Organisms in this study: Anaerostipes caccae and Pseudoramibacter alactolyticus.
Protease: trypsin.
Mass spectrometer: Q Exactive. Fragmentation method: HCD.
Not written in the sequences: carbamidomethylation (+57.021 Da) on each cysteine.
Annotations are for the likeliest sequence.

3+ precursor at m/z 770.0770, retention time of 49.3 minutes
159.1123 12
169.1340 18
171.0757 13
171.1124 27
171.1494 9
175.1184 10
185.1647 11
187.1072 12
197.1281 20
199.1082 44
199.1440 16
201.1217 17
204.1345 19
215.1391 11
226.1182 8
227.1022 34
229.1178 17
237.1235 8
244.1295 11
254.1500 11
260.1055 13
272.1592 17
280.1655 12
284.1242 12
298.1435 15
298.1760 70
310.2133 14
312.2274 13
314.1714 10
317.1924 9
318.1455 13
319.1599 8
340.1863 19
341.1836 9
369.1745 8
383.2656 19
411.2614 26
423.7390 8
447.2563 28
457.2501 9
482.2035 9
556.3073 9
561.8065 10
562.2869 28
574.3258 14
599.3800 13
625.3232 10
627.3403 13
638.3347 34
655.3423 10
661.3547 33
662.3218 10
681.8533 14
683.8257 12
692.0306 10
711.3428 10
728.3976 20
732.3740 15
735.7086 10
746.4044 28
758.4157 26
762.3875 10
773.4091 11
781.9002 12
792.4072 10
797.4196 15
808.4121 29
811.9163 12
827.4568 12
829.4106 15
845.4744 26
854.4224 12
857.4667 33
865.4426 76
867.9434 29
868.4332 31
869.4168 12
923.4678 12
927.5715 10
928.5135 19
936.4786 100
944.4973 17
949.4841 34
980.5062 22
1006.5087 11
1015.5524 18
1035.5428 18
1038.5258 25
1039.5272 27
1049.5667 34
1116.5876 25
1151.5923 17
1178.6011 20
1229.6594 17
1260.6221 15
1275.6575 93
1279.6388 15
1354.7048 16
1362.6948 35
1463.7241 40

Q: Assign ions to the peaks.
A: 204.1345 = y2, 319.1599 = y3, 447.2563 = y4, 562.2869 = y5, 661.3547 = y6, 808.4121 = y7, 865.4426 = y8, 936.4786 = y9, 1049.5667 = y10, 1178.6011 = y11, 1275.6575 = y12, 638.3347 = y12(2+), 1362.6948 = y13, 681.8533 = y13(2+), 1463.7241 = y14, 732.3740 = y14(2+), 781.9002 = y15(2+), 867.9434 = y17(2+), 949.4841 = y18(2+), 199.1082 = b2, 298.1760 = b3, 411.2614 = b4, 574.3258 = b5, 746.4044 = b7, 845.4744 = b8, 187.1072 = y2-NH3, 280.1655 = b3-H2O, 556.3073 = b5-H2O, 728.3976 = b7-H2O, 827.4568 = b8-H2O, 928.5135 = b9-H2O, 1015.5524 = b10-H2O, 1354.7048 = b13-H2O, 171.1124 = a2, 383.2656 = a4, 169.1340 = int PV-CO, 197.1281 = int PV, 201.1217 = int VT, 227.1022 = int PE, 244.1295 = int DK, 254.1500 = int TAV-H2O, 272.1592 = int TAV, 310.2133 = int PVI, 314.1714 = int ELA, 340.1863 = int PEL

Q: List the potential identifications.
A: TPVIYTAVTSPELAGFVDKDGK, confident, 99%